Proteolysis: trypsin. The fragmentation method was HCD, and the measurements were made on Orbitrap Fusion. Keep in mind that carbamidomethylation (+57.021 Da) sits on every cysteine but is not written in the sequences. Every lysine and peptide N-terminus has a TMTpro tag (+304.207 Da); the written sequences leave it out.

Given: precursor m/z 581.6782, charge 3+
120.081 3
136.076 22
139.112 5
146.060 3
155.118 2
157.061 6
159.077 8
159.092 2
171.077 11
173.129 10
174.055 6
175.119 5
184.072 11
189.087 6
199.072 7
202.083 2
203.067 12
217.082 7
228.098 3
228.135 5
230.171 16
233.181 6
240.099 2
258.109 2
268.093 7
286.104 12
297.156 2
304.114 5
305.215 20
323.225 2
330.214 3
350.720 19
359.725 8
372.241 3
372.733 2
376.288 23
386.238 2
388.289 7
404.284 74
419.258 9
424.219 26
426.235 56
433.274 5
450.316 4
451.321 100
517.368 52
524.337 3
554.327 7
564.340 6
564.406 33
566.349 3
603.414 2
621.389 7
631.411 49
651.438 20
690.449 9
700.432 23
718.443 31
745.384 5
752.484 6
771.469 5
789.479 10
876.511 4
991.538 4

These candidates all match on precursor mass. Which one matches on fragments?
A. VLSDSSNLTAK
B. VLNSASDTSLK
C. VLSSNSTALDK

VLNSASDTSLK, option B.

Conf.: 0.99
Annotated peaks: 451.321 (y1), 404.284 (b1), 517.368 (b2), 631.411 (b3), 564.406 (y2), 718.443 (b4), 376.288 (a1), 700.432 (b4-H2O), 651.438 (y3), 305.215 (tag ion), 203.067 (int(SD)), 286.104 (int(SDT-H2O)), 171.077 (int(TS-H2O)), 184.072 (int(NS-H2O)), 789.479 (b5), 690.449 (a4), 159.077 (int(SA)), 217.082 (int(DT)), 199.072 (int(DT-H2O)), 189.087 (int(TS)), 752.484 (y4), 771.469 (b5-H2O), 228.135 (int(LN)), 304.114 (int(SDT)), 991.538 (b7), 876.511 (b6), 603.414 (a3), 202.083 (int(NS))